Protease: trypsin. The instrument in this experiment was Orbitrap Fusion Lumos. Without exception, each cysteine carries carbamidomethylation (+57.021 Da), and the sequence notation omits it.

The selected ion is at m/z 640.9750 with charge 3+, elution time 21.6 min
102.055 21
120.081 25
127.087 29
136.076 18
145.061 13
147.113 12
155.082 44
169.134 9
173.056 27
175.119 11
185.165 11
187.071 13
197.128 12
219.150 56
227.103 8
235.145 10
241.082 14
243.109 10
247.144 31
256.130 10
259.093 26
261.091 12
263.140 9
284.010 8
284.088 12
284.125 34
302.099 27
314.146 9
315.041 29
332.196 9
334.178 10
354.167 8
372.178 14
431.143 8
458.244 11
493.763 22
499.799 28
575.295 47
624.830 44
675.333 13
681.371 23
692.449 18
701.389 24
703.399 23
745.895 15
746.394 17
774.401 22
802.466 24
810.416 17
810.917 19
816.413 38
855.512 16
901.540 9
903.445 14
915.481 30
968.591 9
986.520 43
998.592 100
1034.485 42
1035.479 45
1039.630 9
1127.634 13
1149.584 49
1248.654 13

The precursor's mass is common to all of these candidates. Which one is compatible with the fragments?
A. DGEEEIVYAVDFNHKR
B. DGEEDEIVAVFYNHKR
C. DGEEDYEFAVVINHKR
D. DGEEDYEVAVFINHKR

Choice A, DGEEEIVYAVDFNHKR.

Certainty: 99%
Fragment ions: y9+ = 1149.584, y9++ = 575.295, y10++ = 624.830, y8+ = 986.520, y6+ = 816.413, y7+ = 915.481, b3+ = 302.099, b2+ = 173.056, F immonium = 120.081, y5+ = 701.389, y11++ = 681.371, y8++ = 493.763, E immonium = 102.055, y13++ 13C = 810.917, Y immonium = 136.076, y12++ 13C = 746.394, y13++ = 810.416, y12++ = 745.895, y15++ = 903.445, int. EEI = 372.178, a2+ = 145.061, y10+ = 1248.654, b3-H2O+ = 284.088, y7++ = 458.244, y1+ = 175.119, int. VYA = 334.178, b4+ = 431.143, int. EEI-H2O = 354.167
Likely also present: FVMEVEVDGQK, 2+, precursor 640.81. Ions: y1+ = 147.113, b2+ = 247.144, y3+ = 332.196, y6+ = 675.333, y7+ = 774.401, y9+ = 1034.485